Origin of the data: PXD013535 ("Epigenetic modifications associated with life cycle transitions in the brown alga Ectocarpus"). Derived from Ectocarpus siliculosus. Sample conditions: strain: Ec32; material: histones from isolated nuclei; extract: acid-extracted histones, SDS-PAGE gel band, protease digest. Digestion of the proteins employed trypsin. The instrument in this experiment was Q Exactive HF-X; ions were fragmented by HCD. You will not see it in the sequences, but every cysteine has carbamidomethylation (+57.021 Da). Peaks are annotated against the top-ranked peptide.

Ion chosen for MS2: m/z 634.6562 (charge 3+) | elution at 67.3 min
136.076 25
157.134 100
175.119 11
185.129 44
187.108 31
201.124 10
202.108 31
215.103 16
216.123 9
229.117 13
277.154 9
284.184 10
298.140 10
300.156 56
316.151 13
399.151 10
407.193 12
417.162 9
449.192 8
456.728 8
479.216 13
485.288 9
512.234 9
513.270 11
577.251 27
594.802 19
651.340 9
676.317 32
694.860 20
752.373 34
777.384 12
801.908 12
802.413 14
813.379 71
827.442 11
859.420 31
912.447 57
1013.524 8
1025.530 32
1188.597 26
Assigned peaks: 175.119 (y1 +R); 449.192 (y3 +CN); 577.251 (y4 +Q); 676.317 (y5 +V); 813.379 (y6 +H); 407.193 (y6++); 912.447 (y7 +V); 456.728 (y7++); 1025.530 (y8 +I); 513.270 (y8++); 1188.597 (y9 +Y); 594.802 (y9++); 651.340 (y10++ +L); 694.860 (y11++ +S); 752.373 (y12++ +D); 801.908 (y13++ +V); 859.420 (y14++ +D); 185.129 (b2 +AL); 300.156 (b3 +D); 157.134 (a2); 187.108 (int DV-CO); 201.124 (int SL); 215.103 (int DV); 229.117 (int LD); 277.154 (int LY); 298.140 (int DSL-H2O); 316.151 (int DSL); 417.162 (int DVDS); 479.216 (int DSLY); 136.076 (immonium Y); 802.413 (y13++ 13C)
Best candidate: ALDVDSLYIVHVQCNR - 0.99
Formula: C82H132N24O26S
Share of listed intensity explained: 88%
Protein: 60S ribosomal protein L17 (Esi_0263_0041, D7FU31)
Position in protein: 130-145
Order not shown by the fragments: A1-L2, C14-N15